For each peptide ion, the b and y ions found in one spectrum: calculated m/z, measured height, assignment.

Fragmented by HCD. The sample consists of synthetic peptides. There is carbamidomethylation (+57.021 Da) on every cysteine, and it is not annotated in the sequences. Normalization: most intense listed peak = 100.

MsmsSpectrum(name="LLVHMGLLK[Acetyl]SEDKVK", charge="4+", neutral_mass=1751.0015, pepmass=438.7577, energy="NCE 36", peakList=[
    (147.113, 25, "y1"),
    (227.175, 13, "b2"),
    (245.155, 1, "y4^2+"),
    (246.181, 22, "y2"),
    (353.193, 4, "y6^2+"),
    (374.276, 24, "y3"),
    (438.245, 18, "y7^2+"),
    (463.303, 5, "b4"),
    (476.262, 4, "y12^3+"),
    (489.303, 29, "y4"),
    (494.787, 7, "y8^2+"),
    (579.840, 4, "y10^2+"),
    (618.346, 20, "y5"),
    (645.360, 6, "y11^2+"),
    (651.365, 67, "b6"),
    (705.378, 100, "y6"),
    (713.890, 4, "y12^2+"),
    (764.449, 28, "b7"),
    (875.483, 38, "y7"),
    (988.567, 8, "y8"),
    (1158.673, 5, "y10"),
    (1289.713, 3, "y11")
])

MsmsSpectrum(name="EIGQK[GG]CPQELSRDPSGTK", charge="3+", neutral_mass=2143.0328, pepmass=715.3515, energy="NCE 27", peakList=[
    (147.113, 5, "y1"),
    (243.134, 11, "b2"),
    (248.160, 2, "y2"),
    (305.182, 3, "y3"),
    (424.217, 3, "y8^2+"),
    (428.214, 11, "b4"),
    (480.759, 4, "y9^2+"),
    (489.267, 60, "y5"),
    (604.294, 4, "y6"),
    (609.310, 2, "y11^2+"),
    (657.836, 69, "y12^2+"),
    (737.851, 81, "y13^2+"),
    (828.394, 12, "b13^2+"),
    (830.383, 5, "b6"),
    (858.920, 59, "y14^2+"),
    (922.950, 8, "y15^2+"),
    (951.460, 100, "y16^2+"),
    (960.511, 3, "y9"),
    (1314.665, 5, "y12")
])

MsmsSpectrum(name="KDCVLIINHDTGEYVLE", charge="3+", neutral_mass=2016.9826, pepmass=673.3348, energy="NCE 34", peakList=[
    (148.060, 100, "y1"),
    (244.129, 12, "b2"),
    (261.145, 84, "y2"),
    (360.213, 2, "y3"),
    (404.160, 4, "b3"),
    (503.228, 11, "b4"),
    (547.295, 4, "b9^2+"),
    (604.808, 15, "b10^2+"),
    (616.312, 20, "b5"),
    (655.332, 13, "b11^2+"),
    (683.843, 11, "b12^2+"),
    (729.396, 18, "b6"),
    (748.364, 95, "b13^2+"),
    (829.896, 43, "b14^2+"),
    (842.480, 11, "b7"),
    (879.430, 9, "b15^2+"),
    (956.523, 5, "b8"),
    (1093.582, 3, "b9")
])